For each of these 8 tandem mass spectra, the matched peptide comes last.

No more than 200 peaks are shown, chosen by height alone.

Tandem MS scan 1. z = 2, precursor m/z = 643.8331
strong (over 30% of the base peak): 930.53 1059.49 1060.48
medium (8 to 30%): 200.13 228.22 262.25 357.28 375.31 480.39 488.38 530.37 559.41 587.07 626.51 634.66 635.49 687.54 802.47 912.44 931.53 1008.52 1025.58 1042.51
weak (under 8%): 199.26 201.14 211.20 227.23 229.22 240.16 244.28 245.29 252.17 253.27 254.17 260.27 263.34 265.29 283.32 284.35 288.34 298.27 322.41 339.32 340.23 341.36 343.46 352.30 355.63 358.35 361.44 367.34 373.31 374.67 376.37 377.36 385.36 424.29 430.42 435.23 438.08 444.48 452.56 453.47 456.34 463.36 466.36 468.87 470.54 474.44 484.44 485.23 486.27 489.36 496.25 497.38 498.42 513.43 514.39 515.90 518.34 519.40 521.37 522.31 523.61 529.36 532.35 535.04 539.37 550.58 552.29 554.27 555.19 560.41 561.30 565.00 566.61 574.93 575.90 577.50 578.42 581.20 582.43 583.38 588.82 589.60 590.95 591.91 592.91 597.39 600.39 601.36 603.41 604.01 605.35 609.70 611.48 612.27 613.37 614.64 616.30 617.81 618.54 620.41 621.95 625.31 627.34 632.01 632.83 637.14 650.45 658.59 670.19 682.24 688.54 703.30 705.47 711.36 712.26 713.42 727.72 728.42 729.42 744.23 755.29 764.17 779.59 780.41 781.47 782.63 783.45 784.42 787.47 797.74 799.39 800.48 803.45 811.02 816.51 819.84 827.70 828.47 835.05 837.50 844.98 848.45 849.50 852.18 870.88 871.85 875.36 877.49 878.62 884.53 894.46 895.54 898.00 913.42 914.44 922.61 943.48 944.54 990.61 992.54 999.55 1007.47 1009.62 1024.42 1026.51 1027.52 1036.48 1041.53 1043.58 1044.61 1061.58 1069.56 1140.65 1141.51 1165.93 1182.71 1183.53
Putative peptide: NIEQDQALIDK - 0.99
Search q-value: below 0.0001; Stretches of unproven order: none
Fragment matches:
200.13,a2
228.22,b2
262.25,y2
339.32,b3-H2O
340.23,b3-NH3
357.28,b3
375.31,y3
376.37,y3 isotope
485.23,b4
486.27,b4 isotope
488.38,y4
489.36,y4 isotope
530.37,y9²⁺
559.41,y5
560.41,y5 isotope
587.07,y10²⁺
600.39,b5
601.36,b5 isotope
634.66,precursor-H2O²⁺
687.54,y6
688.54,y6 isotope
728.42,b6
729.42,b6 isotope
799.39,b7
800.48,b7 isotope
802.47,y7
803.45,y7 isotope
895.54,b8-NH3
912.44,b8
913.42,b8 isotope
930.53,y8
931.53,y8 isotope
1008.52,b9-NH3
1009.62,b9-NH3 isotope
1025.58,b9
1026.51,b9 isotope
1041.53,y9-H2O
1042.51,y9-NH3
1043.58,y9-NH3 isotope
1059.49,y9
1060.48,y9 isotope
1140.65,b10
1141.51,b10 isotope

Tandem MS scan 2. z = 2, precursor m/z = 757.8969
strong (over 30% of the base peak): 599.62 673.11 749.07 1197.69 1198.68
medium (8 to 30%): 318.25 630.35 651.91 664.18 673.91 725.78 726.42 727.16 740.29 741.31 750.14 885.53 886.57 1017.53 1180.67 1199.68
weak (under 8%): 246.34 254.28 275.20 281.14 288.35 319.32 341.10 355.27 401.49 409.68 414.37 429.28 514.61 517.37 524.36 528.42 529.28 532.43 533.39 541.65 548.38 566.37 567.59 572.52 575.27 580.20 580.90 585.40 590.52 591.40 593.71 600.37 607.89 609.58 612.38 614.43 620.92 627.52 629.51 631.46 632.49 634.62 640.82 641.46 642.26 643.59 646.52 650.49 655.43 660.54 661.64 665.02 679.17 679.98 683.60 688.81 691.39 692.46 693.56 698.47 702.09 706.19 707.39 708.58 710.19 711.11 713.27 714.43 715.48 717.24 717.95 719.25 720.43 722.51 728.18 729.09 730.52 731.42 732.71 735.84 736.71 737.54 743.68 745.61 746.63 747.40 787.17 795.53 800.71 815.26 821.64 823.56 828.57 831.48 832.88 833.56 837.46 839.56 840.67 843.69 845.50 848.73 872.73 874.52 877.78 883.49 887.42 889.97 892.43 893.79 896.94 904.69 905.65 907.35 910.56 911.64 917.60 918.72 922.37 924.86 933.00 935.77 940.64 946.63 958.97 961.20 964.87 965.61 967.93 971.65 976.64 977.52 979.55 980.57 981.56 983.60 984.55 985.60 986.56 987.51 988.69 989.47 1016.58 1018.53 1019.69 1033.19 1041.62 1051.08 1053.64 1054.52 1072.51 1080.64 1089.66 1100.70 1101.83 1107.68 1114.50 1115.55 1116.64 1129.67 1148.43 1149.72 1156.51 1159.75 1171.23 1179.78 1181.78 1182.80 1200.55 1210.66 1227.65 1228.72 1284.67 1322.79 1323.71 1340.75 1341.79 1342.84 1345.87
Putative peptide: AVM[Oxidation]PNTPQQMLLR - 0.99
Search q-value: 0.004; Stretches of unproven order: A1-V2, P7-Q9
Fragment matches:
288.35,y2
318.25,b3
529.28,b5
532.43,y4
599.62,y10²⁺
612.38,b6-H2O
630.35,b6
631.46,b6 isotope
673.11,y11²⁺
749.07,precursor-H2O²⁺
885.53,y7
886.57,y7 isotope
986.56,y8
987.51,y8 isotope
1100.70,y9
1114.50,b10
1115.55,b10 isotope
1180.67,y10-NH3
1181.78,y10-NH3 isotope
1197.69,y10
1198.68,y10 isotope
1227.65,b11
1228.72,b11 isotope
1340.75,b12
1341.79,b12 isotope

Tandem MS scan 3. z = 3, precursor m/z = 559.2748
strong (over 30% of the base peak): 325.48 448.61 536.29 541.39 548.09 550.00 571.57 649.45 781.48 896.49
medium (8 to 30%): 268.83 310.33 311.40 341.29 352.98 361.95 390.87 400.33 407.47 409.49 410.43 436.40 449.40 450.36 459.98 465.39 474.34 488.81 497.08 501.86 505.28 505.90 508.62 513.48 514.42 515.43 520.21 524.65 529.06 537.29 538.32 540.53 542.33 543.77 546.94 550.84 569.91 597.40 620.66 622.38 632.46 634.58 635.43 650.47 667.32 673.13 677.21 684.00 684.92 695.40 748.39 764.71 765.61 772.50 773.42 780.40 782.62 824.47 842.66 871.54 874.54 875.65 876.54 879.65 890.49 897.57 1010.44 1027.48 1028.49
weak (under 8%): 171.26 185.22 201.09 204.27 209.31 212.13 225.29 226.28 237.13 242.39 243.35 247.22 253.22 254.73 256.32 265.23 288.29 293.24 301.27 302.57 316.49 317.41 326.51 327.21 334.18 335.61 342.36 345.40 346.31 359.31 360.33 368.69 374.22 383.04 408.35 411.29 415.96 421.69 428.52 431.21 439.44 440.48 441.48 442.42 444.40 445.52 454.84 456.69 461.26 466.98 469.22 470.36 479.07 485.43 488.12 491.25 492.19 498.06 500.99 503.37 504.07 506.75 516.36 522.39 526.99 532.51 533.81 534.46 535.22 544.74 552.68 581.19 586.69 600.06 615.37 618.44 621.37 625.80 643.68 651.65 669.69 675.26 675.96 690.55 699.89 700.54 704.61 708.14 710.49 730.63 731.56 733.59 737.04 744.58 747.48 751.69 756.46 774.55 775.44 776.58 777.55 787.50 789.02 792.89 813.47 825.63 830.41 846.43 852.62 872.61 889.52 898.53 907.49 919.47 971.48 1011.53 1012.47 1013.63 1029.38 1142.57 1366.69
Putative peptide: IRHELMDNEEVYK - 0.99
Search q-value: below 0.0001; Stretches of unproven order: I1-E4
Fragment matches:
268.83,b4²⁺
310.33,y2
325.48,b5²⁺
390.87,b6²⁺
448.61,b7²⁺ or y7²⁺
505.28,b8²⁺ or y8-H2O²⁺
514.42,y8²⁺
536.29,b4
537.29,b4 isotope
538.32,y4
569.91,b9²⁺
634.58,b10²⁺
649.45,b5
650.47,b5 isotope
667.32,y5
684.00,b11²⁺
765.61,b12²⁺
780.40,b6
781.48,y6
782.62,y6 isotope
896.49,y7
897.57,y7 isotope
1010.44,y8-NH3
1011.53,y8-NH3 isotope
1027.48,y8
1028.49,y8 isotope
1366.69,b11

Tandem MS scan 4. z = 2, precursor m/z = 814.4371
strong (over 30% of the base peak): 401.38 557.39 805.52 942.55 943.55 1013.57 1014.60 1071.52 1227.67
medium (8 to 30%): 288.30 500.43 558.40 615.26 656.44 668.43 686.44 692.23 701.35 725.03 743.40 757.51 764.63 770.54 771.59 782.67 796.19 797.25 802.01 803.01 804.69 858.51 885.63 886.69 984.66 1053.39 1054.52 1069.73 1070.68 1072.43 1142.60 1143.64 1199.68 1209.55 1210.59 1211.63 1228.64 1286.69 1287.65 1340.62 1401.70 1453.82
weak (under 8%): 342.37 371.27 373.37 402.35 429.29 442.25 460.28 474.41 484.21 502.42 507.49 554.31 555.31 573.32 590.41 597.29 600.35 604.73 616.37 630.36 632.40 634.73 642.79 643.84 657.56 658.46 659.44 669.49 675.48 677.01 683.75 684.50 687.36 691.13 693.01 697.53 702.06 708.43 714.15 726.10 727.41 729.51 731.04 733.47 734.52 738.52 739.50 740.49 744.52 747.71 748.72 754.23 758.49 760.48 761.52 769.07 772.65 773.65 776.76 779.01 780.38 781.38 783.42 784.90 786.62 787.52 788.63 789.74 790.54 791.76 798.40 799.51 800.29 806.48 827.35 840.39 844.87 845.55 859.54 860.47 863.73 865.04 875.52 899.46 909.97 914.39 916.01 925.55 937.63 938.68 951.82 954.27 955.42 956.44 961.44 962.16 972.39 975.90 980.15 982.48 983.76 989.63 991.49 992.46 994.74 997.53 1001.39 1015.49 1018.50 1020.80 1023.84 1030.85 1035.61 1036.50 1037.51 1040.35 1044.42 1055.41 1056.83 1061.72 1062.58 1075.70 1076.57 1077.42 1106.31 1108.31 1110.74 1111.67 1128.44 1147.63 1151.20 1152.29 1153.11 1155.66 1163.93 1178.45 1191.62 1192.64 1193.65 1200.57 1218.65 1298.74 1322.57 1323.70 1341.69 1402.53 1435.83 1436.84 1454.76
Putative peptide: LLDSGEAGDNVGVLLR - 0.99
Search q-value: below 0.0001; Stretches of unproven order: none
Fragment matches:
288.30,y2
401.38,y3
402.35,y3 isotope
429.29,b4
500.43,y4
557.39,y5
558.40,y5 isotope
597.29,b6-H2O
615.26,b6
616.37,b6 isotope
656.44,y6
657.56,y6 isotope
668.43,b7-H2O
669.49,b7-H2O isotope
686.44,b7
687.36,b7 isotope
701.35,y14²⁺
743.40,b8
744.52,b8 isotope
770.54,y7
771.59,y7 isotope
805.52,precursor-H2O²⁺
840.39,b9-H2O
858.51,b9
859.54,b9 isotope
885.63,y8
886.69,y8 isotope
925.55,y9-NH3
942.55,y9
943.55,y9 isotope
955.42,b10-NH3
972.39,b10
1013.57,y10
1014.60,y10 isotope
1071.52,b11
1072.43,b11 isotope
1128.44,b12
1142.60,y11
1143.64,y11 isotope
1199.68,y12
1200.57,y12 isotope
1209.55,b13-H2O
1210.59,b13-NH3
1211.63,b13-NH3 isotope
1227.67,b13
1228.64,b13 isotope
1286.69,y13
1287.65,y13 isotope
1323.70,b14-NH3
1340.62,b14
1341.69,b14 isotope
1401.70,y14
1402.53,y14 isotope
1453.82,b15
1454.76,b15 isotope

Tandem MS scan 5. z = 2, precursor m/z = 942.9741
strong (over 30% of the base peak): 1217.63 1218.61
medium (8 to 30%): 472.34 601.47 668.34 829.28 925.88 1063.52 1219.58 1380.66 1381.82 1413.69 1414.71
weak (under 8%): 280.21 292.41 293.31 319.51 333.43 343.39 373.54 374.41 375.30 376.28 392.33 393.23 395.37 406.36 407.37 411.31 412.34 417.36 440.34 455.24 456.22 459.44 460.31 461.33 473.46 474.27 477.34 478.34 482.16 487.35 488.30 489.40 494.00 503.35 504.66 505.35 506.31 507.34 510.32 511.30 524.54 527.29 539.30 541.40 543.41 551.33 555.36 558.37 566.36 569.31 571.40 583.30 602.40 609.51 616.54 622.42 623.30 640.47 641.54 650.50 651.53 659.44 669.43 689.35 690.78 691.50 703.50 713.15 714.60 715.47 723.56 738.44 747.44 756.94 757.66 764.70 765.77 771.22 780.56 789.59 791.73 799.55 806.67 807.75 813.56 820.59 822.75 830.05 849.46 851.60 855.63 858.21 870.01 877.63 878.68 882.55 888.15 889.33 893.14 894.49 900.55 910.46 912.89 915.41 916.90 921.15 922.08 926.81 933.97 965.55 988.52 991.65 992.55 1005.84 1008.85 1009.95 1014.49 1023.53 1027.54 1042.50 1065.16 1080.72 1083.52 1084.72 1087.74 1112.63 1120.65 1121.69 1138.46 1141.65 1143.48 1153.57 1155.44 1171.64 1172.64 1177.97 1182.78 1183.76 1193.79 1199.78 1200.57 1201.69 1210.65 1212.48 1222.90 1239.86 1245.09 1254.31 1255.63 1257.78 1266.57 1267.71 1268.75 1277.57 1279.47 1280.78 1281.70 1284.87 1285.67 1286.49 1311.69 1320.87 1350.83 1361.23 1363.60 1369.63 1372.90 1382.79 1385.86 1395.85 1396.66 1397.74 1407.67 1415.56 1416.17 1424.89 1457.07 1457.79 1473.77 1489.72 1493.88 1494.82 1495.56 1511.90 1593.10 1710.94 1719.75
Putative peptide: EVYLYPENYLEPSLR - 0.99
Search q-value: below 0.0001; Stretches of unproven order: P6-E7, P12-R15
Fragment matches:
392.33,b3
393.23,b3 isotope
472.34,y4
473.46,y4 isotope
477.34,a4
505.35,b4
601.47,y5
602.40,y5 isotope
609.51,y10²⁺
640.47,a5
650.50,b5-H2O
668.34,b5
714.60,y6
829.28,y13²⁺
877.63,y7
878.68,y14²⁺
894.49,b7
991.65,y8
1171.64,b9
1217.63,y10
1267.71,b10-NH3
1268.75,b10-NH3 isotope
1380.66,y11
1396.66,b11-NH3
1397.74,b11-NH3 isotope
1413.69,b11

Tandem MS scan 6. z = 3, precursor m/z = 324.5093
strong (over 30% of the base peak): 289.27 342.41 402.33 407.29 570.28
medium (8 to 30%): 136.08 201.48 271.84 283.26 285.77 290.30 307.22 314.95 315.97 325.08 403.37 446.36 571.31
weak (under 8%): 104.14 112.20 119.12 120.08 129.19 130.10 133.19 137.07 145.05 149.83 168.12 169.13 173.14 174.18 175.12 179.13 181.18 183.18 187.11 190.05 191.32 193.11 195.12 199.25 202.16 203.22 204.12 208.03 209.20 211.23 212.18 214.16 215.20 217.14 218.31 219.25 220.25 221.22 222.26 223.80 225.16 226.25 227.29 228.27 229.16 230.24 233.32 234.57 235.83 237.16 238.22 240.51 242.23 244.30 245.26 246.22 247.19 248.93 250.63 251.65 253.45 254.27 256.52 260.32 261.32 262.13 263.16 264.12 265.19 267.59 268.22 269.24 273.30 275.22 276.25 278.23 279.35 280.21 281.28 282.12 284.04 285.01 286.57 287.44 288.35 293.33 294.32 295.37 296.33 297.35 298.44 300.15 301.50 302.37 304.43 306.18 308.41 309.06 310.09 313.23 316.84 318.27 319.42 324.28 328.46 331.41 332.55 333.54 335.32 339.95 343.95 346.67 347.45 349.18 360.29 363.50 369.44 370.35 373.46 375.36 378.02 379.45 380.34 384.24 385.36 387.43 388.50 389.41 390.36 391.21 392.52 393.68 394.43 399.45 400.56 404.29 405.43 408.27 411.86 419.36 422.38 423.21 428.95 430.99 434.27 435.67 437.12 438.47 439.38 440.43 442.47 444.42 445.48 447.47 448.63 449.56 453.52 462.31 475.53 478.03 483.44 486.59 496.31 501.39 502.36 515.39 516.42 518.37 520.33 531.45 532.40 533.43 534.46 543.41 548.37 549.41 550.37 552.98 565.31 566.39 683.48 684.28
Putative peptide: KFMYLNR - 0.98
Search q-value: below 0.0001; Stretches of unproven order: K1-M3, N6-R7
Fragment matches:
136.08,Y immonium
283.26,y4²⁺
285.77,b4²⁺
289.27,y2
342.41,b5²⁺
402.33,y3
403.37,y3 isotope
407.29,b3
408.27,b3 isotope
565.31,y4
566.39,y4 isotope
570.28,b4
571.31,b4 isotope

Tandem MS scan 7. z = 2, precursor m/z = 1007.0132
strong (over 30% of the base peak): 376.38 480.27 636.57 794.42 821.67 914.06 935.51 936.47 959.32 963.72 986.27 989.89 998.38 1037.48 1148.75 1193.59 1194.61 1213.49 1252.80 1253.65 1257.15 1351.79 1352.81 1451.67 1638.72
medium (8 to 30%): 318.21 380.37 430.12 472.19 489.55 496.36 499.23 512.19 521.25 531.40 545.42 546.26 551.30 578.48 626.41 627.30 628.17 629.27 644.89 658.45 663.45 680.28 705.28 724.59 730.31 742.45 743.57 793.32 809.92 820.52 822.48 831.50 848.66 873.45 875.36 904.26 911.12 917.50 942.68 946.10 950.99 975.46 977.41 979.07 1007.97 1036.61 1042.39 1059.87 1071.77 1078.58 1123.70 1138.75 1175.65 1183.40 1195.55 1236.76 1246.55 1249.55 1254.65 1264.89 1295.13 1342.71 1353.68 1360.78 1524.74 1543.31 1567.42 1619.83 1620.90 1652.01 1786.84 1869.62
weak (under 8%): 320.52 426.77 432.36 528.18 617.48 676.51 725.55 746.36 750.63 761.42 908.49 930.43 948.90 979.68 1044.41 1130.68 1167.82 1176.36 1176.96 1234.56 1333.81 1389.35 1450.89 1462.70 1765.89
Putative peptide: NTFSIVVDTTDPSFIGATK - 0.99
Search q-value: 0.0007; Stretches of unproven order: N1-I5, D8-T9, P12-S13, G16-A17, T18-K19
Fragment matches:
376.38,y4
432.36,b4-H2O
489.55,y5
545.42,b5-H2O
636.57,y6
676.51,y13²⁺
743.57,b7-H2O
761.42,b7
820.52,y8
848.66,a8
917.50,y9-H2O
935.51,y9
977.41,b9
998.38,precursor-H2O²⁺
1036.61,y10
1078.58,b10
1175.65,b11-H2O
1193.59,b11
1194.61,b11 isotope
1234.56,y12-H2O
1252.80,y12
1333.81,y13-H2O
1351.79,y13
1360.78,b13-NH3
1450.89,y14
1524.74,b14
1619.83,b15-H2O
1620.90,b15-NH3
1765.89,b17

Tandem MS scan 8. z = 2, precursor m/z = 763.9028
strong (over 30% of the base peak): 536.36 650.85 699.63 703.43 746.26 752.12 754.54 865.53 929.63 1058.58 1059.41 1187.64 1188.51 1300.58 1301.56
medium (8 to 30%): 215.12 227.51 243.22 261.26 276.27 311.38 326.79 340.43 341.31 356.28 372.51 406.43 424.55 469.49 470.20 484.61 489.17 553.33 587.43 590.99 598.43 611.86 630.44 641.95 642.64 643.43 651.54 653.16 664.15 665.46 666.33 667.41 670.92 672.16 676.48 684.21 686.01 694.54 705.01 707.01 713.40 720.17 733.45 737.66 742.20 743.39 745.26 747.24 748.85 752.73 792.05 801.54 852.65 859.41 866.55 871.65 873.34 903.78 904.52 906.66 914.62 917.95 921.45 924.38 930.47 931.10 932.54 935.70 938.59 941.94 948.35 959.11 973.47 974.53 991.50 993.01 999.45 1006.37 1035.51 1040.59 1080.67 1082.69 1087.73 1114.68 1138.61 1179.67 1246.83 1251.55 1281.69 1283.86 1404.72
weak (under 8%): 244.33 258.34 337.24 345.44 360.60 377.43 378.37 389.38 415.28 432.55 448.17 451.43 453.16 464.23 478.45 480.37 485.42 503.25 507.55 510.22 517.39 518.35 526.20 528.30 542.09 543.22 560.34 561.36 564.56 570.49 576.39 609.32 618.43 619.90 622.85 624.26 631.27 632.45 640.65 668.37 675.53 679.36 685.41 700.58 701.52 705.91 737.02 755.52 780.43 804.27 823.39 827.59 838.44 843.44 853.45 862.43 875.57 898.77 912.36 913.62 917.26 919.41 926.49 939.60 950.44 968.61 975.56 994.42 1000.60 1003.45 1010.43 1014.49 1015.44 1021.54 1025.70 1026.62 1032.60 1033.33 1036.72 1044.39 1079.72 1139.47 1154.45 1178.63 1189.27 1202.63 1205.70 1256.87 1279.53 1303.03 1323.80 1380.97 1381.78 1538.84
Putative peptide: IILEEYTEFLEK - 0.99
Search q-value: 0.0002; Stretches of unproven order: Y6-T7, E11-K12
Fragment matches:
276.27,y2
340.43,b3
389.38,y3
451.43,b4-H2O
469.49,b4
518.35,y4-H2O
536.36,y4
570.49,a5
598.43,b5
650.85,y10²⁺
665.46,y5
666.33,y5 isotope
743.39,b6-H2O
754.54,precursor-H2O²⁺
862.43,b7
929.63,y7
930.47,y7 isotope
973.47,b8-H2O
991.50,b8
1040.59,y8-H2O
1058.58,y8
1059.41,y8 isotope
1138.61,b9
1139.47,b9 isotope
1187.64,y9
1188.51,y9 isotope
1300.58,y10

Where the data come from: The study covers Bathymodiolus thermophilus and Bathymodiolus azoricus. Recorded for this sample: material: gill tissue. Proteins were digested with trypsin. MS2 resolution: low (0.5 m/z tolerance).